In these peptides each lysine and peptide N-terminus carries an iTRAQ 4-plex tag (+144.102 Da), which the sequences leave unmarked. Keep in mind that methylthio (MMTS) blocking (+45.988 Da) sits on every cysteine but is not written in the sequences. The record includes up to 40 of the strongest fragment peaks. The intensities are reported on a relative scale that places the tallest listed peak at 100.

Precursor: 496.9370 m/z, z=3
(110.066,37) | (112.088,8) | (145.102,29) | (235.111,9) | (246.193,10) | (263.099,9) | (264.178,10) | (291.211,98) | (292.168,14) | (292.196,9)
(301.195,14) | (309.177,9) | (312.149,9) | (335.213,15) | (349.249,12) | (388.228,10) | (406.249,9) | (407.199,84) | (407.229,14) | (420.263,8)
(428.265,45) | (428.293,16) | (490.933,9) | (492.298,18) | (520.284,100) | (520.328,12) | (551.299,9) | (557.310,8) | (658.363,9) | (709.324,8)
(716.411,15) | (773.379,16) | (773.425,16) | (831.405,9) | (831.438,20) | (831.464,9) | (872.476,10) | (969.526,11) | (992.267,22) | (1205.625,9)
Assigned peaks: 291.211 [y1+]; 428.265 [y2+]; 557.310 [y3+]; 658.363 [y4+]; 773.379 [y5+]; 872.476 [y6+]; 969.526 [y7+]; 407.199 [b2+]; 520.284 [b3+]; 716.411 [b5+]; 831.438 [b6+]; 264.178 [a1+]; 492.298 [a3+]; 490.933 [precursor-H2O+++]
Peptide call: FDLPVDTEHK (high, 99%)
Mods: only the fixed ones
Molecular formula: C62[13C]6H105N15[15N]2O20
Matched intensity: 58%
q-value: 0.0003

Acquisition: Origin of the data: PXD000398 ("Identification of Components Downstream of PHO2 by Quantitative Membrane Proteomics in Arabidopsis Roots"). Sample organism: Arabidopsis thaliana. Peptides were produced with trypsin as the protease. Spectra from TripleTOF 5600.